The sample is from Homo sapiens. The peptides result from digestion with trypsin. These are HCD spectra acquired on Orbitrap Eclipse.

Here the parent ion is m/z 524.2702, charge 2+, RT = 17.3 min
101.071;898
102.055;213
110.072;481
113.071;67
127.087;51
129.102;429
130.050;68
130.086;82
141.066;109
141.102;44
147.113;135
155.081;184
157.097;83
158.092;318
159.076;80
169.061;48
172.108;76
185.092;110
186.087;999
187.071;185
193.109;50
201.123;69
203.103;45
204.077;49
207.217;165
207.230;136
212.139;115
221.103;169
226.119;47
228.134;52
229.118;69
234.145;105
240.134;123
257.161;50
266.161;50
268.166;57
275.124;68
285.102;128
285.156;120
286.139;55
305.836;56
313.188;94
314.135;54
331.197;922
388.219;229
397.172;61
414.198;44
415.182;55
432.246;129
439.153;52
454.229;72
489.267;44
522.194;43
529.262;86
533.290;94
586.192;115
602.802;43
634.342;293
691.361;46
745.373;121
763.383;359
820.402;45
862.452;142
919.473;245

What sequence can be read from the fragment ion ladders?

Neutral precursor mass: 1046.526 Da, from m/z 524.2702 at charge 2+.

Reading from the C-terminal end, the y series starts at water plus a proton (19.018):
y1 147.113: +128.095 = K
y2 234.145: +87.032 = S
y3 331.197: +97.052 = P
y4 432.246: +101.049 = T
y5 533.290: +101.044 = T
y6 634.342: +101.052 = T
y7 763.383: +129.041 = E
y8 862.452: +99.069 = V
y9 919.473: +57.021 = G
Interval from the last y ion to the full peptide (MH+): 128.06 = A with the terminal +57.02

Take a proton (1.007) as the start and read the b series from the N-terminus:
b2 186.087: +185.080 = a gap, perhaps A + N, or G + Q
b3 285.156: +99.069 = V
b4 414.198: +129.042 = E

This spectrum was matched to [Carbamidomethyl]-AGVETTTPSK, which has a computed mass of 1046.524 Da.

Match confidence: strong, 85%
Labelled peaks: a1 = 101.071; immonium E = 102.055; y1-H2O = 129.102; y1-NH3 = 130.086; y1 = 147.113; int GV = 157.097; a2 = 158.092; int PS = 185.092; b2 = 186.087; int VE-CO = 201.123; int TT = 203.103; int VE = 229.118; y2 = 234.145; a3 = 257.161; b3 = 285.156; int GVE = 286.139; y3-H2O = 313.188; y3 = 331.197; b4 = 414.198; y4 = 432.246; y5 = 533.290; y6 = 634.342; y7-H2O = 745.373; y7 = 763.383; y8 = 862.452; y9 = 919.473